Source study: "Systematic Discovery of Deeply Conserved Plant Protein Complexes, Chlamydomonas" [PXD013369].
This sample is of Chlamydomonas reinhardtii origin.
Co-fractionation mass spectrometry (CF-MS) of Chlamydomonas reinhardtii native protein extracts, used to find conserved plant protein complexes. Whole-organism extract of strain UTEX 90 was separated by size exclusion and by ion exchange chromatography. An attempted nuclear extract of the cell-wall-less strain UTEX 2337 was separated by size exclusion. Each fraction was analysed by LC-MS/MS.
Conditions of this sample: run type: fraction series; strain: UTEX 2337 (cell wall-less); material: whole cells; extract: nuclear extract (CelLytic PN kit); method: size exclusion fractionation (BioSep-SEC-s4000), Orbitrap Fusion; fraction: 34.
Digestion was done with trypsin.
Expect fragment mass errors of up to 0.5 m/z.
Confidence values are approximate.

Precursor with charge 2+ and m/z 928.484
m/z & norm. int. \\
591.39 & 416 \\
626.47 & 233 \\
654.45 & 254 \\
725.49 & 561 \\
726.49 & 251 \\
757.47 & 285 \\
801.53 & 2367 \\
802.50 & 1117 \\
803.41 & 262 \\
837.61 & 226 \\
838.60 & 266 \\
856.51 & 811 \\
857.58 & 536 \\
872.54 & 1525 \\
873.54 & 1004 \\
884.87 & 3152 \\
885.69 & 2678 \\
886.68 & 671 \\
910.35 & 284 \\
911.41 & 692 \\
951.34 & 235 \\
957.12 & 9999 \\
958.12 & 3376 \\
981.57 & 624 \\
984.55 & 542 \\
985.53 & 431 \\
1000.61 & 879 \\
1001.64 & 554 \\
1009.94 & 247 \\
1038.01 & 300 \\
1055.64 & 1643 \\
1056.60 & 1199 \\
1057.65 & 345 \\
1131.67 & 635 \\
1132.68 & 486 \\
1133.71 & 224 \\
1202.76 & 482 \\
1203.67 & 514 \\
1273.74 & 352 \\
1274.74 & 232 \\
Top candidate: AVVDVVAAMQAPITWER (fairly confident)
PTMs: none
Chemical formula: C83H134N22O24S
Theoretical neutral mass: 1854.9662 Da
Matched intensity: 41%
Bonds covered: 7 of 16
Protein match: Isopropylmalate dehydrogenase-like domain-containing protein (CHLRE_17g728800v5, A8J6V1)
Organism: Chlamydomonas reinhardtii
Peak assignments:
801.53 y6
1055.64 b11
872.54 y7
1056.60 b11 isotope
802.50 y6 isotope
873.54 y7 isotope
1000.61 y8
856.51 b9
1131.67 y9
725.49 b8
1001.64 y8 isotope
984.55 b10
857.58 b9 isotope
1132.68 y9 isotope
1202.76 y10
985.53 b10 isotope
591.39 y4
1273.74 y11
838.60 b9-H2O
654.45 b7
726.49 b8 isotope
626.47 a7
1274.74 y11 isotope